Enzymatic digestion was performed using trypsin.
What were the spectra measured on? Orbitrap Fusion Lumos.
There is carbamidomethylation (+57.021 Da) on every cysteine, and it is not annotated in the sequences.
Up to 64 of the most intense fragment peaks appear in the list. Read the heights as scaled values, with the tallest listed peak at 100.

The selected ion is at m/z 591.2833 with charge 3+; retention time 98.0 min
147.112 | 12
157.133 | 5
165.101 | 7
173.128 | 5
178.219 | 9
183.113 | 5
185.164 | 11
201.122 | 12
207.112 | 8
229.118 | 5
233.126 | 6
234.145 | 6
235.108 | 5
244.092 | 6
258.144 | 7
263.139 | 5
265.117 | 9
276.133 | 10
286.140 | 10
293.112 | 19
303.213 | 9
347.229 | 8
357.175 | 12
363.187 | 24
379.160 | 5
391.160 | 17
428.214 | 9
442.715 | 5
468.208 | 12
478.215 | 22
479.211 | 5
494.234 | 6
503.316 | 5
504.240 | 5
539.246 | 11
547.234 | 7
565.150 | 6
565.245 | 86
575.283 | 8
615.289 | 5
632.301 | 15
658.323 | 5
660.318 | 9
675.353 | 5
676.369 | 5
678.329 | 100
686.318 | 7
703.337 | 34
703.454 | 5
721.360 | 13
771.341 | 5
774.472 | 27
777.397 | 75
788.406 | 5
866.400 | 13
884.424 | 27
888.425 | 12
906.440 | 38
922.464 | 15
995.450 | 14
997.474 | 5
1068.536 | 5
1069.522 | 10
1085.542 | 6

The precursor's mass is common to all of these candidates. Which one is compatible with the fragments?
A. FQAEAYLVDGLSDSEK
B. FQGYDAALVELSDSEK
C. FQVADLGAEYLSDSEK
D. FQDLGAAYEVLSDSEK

Candidate D. Ion types: b and y; matched: 7 for A, 8 for B, 6 for C and 14 for D.

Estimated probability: 99%
Explained peaks: 147.11 (y1), 363.19 (y3), 478.22 (y4), 565.25 (y5), 678.33 (y6), 777.40 (y7), 906.44 (y8), 276.13 (b2), 391.16 (b3), 504.24 (b4), 632.30 (b6), 703.34 (b7), 866.40 (b8), 995.45 (b9), 258.14 (y2-H2O), 547.23 (y5-H2O), 660.32 (y6-H2O), 888.43 (y8-H2O), 686.32 (b7-NH3), 173.13 (int LS-CO), 183.11 (int LS-H2O), 201.12 (int LS), 207.11 (int AY-CO), 229.12 (int DL), 235.11 (int AY), 244.09 (int QD), 265.12 (int YE-CO), 286.14 (int DLG), 293.11 (int YE), 357.18 (int QDL)
Likely co-fragmented peptide: LAGHDINYLALSGVLSK/3 at m/z 591.00, with 234.15 (y2), 347.23 (y3), 494.23 (b5), 503.32 (y5), 721.36 (b7), 774.47 (y8), 884.42 (b8)